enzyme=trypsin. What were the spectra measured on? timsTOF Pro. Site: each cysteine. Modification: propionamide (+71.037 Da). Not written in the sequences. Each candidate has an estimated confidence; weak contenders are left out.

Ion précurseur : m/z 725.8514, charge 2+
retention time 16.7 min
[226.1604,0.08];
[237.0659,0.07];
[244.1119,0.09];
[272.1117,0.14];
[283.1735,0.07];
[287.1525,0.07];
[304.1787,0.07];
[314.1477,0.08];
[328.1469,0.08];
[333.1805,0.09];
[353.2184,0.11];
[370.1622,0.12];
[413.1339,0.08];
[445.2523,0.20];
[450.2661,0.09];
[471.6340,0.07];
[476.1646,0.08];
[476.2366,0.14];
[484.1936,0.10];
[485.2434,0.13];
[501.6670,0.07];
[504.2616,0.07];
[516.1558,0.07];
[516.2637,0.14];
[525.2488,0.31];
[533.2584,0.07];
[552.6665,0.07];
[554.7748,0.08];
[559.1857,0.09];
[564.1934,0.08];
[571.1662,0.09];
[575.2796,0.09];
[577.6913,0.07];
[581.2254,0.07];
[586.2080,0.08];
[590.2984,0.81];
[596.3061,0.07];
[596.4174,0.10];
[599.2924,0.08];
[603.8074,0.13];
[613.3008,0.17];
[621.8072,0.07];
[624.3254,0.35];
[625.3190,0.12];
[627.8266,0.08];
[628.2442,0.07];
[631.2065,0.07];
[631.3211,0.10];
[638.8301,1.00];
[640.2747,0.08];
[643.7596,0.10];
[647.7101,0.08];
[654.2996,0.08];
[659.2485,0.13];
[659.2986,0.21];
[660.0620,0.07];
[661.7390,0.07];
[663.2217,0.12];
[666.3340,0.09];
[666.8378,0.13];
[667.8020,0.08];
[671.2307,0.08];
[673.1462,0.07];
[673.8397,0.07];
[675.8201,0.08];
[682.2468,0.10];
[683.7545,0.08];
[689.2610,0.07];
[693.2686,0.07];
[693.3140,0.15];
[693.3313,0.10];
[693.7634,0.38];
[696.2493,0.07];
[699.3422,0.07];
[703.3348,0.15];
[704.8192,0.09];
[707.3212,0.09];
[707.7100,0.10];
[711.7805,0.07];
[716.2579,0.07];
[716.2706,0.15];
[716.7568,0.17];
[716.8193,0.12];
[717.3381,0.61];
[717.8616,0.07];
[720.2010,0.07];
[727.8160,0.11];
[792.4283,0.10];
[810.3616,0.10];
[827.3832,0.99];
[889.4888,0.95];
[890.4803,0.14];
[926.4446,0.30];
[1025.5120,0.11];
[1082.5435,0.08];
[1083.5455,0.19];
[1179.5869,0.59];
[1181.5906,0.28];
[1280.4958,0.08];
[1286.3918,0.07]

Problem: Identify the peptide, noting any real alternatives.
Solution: CPPGVVPACHNSK (high)

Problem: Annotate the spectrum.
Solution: 244.1119 a2, 272.1117 b2, 353.2184 internal PGVV, 485.2434 y4, 504.2616 y9-H2O(2+), 525.2488 b5, 533.2584 y10-NH3(2+), 590.2984 y11(2+), 624.3254 b6, 638.8301 y12(2+), 659.2986 y5, 717.3381 parent-NH3(2+), 810.3616 y7-NH3, 827.3832 y7, 926.4446 y8, 1025.5120 y9, 1082.5435 y10, 1179.5869 y11

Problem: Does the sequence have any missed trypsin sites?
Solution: Zero missed sites.

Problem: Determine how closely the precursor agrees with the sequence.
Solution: Error in ppm: +1.8 (calculated m/z 725.8501).

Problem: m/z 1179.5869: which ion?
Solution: At m/z 1179.5869 the ion is y11, which denotes the last 11 residues (PGVVPACHNSK), charge 1+.